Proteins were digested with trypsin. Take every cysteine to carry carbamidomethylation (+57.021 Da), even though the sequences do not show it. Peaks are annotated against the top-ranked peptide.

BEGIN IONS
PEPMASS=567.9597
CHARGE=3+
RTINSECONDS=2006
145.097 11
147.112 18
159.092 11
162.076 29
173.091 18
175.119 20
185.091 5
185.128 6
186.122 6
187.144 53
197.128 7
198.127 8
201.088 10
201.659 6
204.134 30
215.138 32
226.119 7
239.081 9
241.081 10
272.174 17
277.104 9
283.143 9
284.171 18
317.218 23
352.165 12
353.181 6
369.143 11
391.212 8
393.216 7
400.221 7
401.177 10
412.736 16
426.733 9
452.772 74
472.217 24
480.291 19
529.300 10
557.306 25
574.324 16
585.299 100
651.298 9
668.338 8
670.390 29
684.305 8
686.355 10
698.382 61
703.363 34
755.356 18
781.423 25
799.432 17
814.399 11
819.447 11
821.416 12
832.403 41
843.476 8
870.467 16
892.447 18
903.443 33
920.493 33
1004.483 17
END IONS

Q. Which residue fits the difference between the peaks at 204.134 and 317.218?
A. Spacing 113.084 -> leucine or isoleucine (L/I), residue mass 113.084.

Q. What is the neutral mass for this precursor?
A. 1700.857 Da, obtained as 3 × (m/z − 1.00728).

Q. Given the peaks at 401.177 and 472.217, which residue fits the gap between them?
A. A residue mass of 71.037, that of alanine (A), matches the observed gap of 71.040.

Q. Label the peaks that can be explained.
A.
y1 147.112
y2 204.134
y3 317.218
y5 574.324
y6 703.363
y7 832.403
y8 903.443
y9 1004.483
b3 401.177
b4 472.217
b5 585.299
b6 698.382
b7 799.432
b7²⁺ 400.221
b8 870.467
y2-H2O 186.122
y7-H2O 814.399
b7-H2O 781.423
b7-H2O²⁺ 391.212
b8-H2O²⁺ 426.733
a5 557.306
a6 670.390
TA-CO internal 145.097
TA internal 173.091
AL internal 185.128
LT-CO internal 187.144
LT-H2O internal 197.128
AE internal 201.088
LT internal 215.138

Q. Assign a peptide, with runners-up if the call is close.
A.
#1 ERDALLTAEEEQLGK | 99%

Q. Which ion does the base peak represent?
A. m/z 585.299 is due to b5, that is, the first 5 residues (ERDAL), charge 1+.

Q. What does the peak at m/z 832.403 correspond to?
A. At m/z 832.403 the ion is y7, which denotes the last 7 residues (EEEQLGK), charge 1+.

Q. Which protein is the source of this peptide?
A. Protein LSO2 (LSO2, Q3E772), residues 69 to 83.